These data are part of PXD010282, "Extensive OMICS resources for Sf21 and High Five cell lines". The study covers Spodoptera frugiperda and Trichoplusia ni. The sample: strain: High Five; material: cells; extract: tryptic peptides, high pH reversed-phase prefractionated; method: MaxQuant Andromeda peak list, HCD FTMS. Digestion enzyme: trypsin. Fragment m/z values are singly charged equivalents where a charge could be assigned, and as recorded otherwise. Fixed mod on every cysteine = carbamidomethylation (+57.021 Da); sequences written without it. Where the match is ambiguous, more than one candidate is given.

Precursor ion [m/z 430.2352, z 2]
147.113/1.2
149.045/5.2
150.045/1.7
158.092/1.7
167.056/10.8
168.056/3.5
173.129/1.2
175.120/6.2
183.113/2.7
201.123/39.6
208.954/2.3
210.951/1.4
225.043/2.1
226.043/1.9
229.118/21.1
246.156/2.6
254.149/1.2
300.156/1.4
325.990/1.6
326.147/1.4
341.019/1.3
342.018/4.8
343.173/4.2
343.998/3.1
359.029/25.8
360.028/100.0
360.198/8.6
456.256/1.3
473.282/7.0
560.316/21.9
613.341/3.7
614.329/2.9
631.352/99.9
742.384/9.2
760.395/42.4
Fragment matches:
- 175.12: y(1)
- 246.16: y(2)
- 360.20: y(3)
- 473.28: y(4)
- 560.32: y(5)
- 631.35: y(6)
- 760.40: y(7)
- 229.12: b(2)
- 300.16: b(3)
- 158.09: y(1)-NH3
- 343.17: y(3)-NH3
- 456.26: y(4)-NH3
- 613.34: y(6)-H2O
- 614.33: y(6)-NH3
- 742.38: y(7)-H2O
- 201.12: a(2)
Possible sequences:
  VEASLNAR 99%
PTMs: none
Error: -0.1 ppm
Matched intensity: 61%
Bonds covered: 7 of 7
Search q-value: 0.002
Protein match: ubiquitinyl hydrolase 1 (LOC113503276, A0A7E5WJG2)
Species: Trichoplusia ni
Stretches of unproven order: none